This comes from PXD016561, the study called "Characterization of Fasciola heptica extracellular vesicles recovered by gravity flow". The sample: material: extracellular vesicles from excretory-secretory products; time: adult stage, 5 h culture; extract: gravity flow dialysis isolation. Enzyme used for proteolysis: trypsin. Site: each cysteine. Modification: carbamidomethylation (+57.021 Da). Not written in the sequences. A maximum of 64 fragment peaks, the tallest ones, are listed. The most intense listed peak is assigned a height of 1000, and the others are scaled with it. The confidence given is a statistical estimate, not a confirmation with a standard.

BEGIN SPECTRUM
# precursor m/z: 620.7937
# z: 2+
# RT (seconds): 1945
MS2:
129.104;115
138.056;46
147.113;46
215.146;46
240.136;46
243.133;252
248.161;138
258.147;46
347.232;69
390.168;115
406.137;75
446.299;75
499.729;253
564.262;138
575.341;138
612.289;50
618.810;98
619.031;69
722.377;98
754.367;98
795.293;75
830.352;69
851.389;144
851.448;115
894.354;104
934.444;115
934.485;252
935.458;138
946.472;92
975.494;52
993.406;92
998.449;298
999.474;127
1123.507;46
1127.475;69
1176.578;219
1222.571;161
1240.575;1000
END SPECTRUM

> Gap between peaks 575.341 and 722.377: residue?
Difference 147.036, in line with methionine (M) with oxidation (residue mass 147.035).

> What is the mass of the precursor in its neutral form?
Multiplying (m/z − 1.00728) by 2 gives a neutral mass of 1239.573 Da.

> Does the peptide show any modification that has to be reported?
Yes. The peptide carries the following: oxidation on M3 and oxidation on M5.

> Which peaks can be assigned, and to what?
129.104 (y1-H2O), 147.113 (y1), 243.133 (b2), 248.161 (y2), 347.232 (y3), 390.168 (b3), 446.299 (y4), 499.729 (y8^2+), 564.262 (y9^2+), 575.341 (y5), 612.289 (prec-NH3^2+), 722.377 (y6), 795.293 (b6), 894.354 (b7), 998.449 (y8), 1127.475 (y9), 1240.575 (prec)

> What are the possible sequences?
1) IEM(ox)EM(ox)EVVTK (99%)

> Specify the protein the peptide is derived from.
Myoferlin (D915_000973, A0A4E0RXP6), residues 1467 to 1476.